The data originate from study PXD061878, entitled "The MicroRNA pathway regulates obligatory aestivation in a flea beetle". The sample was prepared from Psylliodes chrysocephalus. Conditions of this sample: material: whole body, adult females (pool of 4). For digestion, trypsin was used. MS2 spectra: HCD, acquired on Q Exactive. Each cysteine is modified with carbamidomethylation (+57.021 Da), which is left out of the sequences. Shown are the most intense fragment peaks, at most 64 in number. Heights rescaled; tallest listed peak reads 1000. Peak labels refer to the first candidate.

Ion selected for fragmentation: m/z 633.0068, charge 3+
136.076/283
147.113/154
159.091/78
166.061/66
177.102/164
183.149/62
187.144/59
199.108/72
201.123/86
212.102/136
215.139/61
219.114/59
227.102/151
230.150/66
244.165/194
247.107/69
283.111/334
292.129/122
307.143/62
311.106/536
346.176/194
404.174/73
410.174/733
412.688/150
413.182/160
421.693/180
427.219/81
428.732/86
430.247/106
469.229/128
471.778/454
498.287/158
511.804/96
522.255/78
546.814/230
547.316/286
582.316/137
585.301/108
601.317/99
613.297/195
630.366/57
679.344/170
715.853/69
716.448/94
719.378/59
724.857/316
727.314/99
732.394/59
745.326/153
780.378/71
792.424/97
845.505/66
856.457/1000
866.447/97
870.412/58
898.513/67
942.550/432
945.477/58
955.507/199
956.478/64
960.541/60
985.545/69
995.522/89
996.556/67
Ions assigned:
ion	m/z
y1 +K	147.11
y6	716.45
y7 +E	845.51
y8 +P	942.55
y8^2+	471.78
b6	745.33
b7^2+ +P	421.69
y2-H2O	230.15
b2-H2O	212.10
b6-H2O	727.31
b7-H2O^2+	412.69
b7-NH3^2+	413.18
b8-H2O^2+	469.23
internal-PEIEI	582.32
immonium Y	136.08
Match: TQHYQSPLPEIEIITK
Conf.: high
PTMs: none | Elemental formula: C86H137N21O27 | Error: -0.4 ppm | Explained intensity: 27% | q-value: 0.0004 | From protein: Uncharacterized protein (PSYICH_LOCUS14467, A0A9P0GKB4) | Position in protein: 464-479